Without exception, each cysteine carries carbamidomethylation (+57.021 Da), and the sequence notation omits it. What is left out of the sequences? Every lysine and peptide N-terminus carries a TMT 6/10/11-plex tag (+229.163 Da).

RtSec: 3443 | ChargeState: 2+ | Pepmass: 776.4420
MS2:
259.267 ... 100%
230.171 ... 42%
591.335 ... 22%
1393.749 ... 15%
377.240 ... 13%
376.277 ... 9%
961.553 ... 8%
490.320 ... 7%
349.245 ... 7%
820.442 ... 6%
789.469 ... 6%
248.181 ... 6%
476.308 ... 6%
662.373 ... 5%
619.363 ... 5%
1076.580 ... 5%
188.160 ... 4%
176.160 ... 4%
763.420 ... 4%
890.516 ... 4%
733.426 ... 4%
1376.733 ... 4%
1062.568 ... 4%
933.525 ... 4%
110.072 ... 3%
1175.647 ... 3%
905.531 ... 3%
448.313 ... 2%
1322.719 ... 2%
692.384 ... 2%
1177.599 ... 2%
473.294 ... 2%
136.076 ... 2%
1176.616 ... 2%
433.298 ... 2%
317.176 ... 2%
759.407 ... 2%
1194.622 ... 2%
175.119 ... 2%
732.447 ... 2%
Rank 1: FVN[Deamidated]ATGLENK 0.99
Formula: C64[13C]8H116N14[15N]2O21
Precursor error: -1.0 ppm
Matched intensity: 52%
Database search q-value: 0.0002
Source protein: D-alanyl-D-alanine carboxypeptidase DacA (dacA, P08750)
Location: 168-177
Organism: Bacillus subtilis
Precursor neutral mass: 1550.869 Da
Annotation:
| m/z | ion |
|---|---|
| 230.17 | cleaved tag |
| 349.25 | a1 |
| 376.28 | y1 |
| 377.24 | b1 |
| 448.31 | a2 |
| 473.29 | y2-17 |
| 476.31 | b2 |
| 490.32 | y2 |
| 591.34 | b3 |
| 619.36 | y3 |
| 662.37 | b4 |
| 732.45 | y4 |
| 763.42 | b5 |
| 789.47 | y5 |
| 820.44 | b6 |
| 890.52 | y6 |
| 905.53 | a7 |
| 933.53 | b7 |
| 961.55 | y7 |
| 1062.57 | b8 |
| 1076.58 | y8 |
| 1175.65 | y9 |
| 1176.62 | b9 |

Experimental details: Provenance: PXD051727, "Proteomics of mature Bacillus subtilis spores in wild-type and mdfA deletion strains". The sample under study is from Bacillus subtilis PY79. Sample details: strain: PY79; material: mature spores; extract: high pH reversed-phase peptide fraction; fraction: 4. Proteins were proteolysed with trypsin. Data were collected on Orbitrap Fusion.